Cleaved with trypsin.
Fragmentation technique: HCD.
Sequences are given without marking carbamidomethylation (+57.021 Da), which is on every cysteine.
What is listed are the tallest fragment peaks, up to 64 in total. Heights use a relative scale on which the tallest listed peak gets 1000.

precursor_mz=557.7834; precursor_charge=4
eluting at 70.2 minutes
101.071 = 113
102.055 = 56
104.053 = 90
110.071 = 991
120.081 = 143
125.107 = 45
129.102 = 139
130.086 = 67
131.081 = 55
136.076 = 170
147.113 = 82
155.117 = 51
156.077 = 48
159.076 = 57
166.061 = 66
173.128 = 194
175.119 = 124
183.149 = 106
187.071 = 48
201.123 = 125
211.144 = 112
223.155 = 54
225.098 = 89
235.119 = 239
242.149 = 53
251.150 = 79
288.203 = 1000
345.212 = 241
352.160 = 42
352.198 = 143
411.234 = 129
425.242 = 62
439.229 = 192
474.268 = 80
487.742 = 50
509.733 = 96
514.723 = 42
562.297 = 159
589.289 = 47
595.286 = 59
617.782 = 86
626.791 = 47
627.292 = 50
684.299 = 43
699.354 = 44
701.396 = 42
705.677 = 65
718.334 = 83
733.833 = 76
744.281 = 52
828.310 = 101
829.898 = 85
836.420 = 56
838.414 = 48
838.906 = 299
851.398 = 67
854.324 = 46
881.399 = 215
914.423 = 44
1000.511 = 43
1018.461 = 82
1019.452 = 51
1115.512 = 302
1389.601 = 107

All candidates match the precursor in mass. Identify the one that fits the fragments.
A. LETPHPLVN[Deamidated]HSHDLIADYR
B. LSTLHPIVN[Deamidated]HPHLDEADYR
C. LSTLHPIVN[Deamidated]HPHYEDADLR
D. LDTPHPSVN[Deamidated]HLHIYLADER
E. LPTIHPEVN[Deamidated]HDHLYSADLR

Chosen: C (LSTLHPIVN[Deamidated]HPHYEDADLR).

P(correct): 99%
Explained peaks: 175.12 = y1, 288.20 = y2, 474.27 = y4, 589.29 = y5, 718.33 = y6, 881.40 = y7, 1018.46 = y8, 509.73 = y8(2+), 1115.51 = y9, 626.79 = y10(2+), 684.30 = y11(2+), 733.83 = y12(2+), 838.91 = y14(2+), 705.68 = y18(3+), 201.12 = b2, 617.78 = y10-18(2+), 829.90 = y14-18(2+), 173.13 = a2, 159.08 = internal DA-28, 183.15 = internal PI-28, 187.07 = internal DA, 211.14 = internal PI, 223.16 = internal LH-28, 235.12 = internal HP, 251.15 = internal LH, 352.16 = internal VN[Deamidated]H, 352.20 = internal TLH, 425.24 = internal PIVN[Deamidated], 439.23 = internal STLH, 562.30 = internal PIVN[Deamidated]H, 102.06 = imm(E), 110.07 = imm(H), 136.08 = imm(Y), 627.29 = y10(2+) isotope